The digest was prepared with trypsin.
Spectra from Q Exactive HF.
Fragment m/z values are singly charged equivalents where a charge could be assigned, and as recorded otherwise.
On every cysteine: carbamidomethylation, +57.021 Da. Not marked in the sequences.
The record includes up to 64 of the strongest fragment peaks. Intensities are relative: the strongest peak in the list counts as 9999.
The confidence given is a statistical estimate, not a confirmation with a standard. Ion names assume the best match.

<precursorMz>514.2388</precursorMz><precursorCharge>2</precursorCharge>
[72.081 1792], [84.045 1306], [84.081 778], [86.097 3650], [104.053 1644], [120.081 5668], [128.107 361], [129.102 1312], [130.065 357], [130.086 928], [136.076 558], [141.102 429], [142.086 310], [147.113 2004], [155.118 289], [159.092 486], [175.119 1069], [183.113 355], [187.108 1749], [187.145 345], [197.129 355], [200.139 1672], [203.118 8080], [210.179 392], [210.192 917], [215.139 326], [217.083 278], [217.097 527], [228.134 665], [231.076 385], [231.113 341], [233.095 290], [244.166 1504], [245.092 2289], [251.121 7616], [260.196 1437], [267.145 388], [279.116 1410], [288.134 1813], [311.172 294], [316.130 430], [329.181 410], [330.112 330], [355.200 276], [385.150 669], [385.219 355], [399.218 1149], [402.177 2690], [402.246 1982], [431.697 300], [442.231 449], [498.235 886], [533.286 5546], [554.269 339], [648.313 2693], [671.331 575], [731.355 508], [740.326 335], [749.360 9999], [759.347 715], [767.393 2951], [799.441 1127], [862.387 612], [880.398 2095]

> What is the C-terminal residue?
That is arginine (R).

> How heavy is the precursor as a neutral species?
M = (m/z − 1.00728) × 2 = 1026.463 Da.

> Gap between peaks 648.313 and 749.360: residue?
The interval measures 101.047 and matches threonine (T), residue mass 101.048.

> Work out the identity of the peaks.
y1 +R (175.119), y4 +GGL (402.246), y5 +M (533.286), y5++ (267.145), y6 +D (648.313), y7 +T (749.360), y8 +M (880.398), b2 +FM (279.116), y4-NH3 (385.219), y7-H2O (731.355), y8-H2O (862.387), y8-H2O++ (431.697), a2 (251.121), int(TD) (217.083), int(GGL) (228.134), int(MT) (233.095), imm. L/I (86.097), imm. M (104.053), imm. F (120.081)

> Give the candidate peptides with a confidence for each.
FMTDMGGLR
Match probability: 99%
Lower-ranked matches: none in contention

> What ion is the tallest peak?
The ion y7 gives the peak at m/z 749.360; it corresponds to the last 7 residues (TDMGGLR), charge 1+.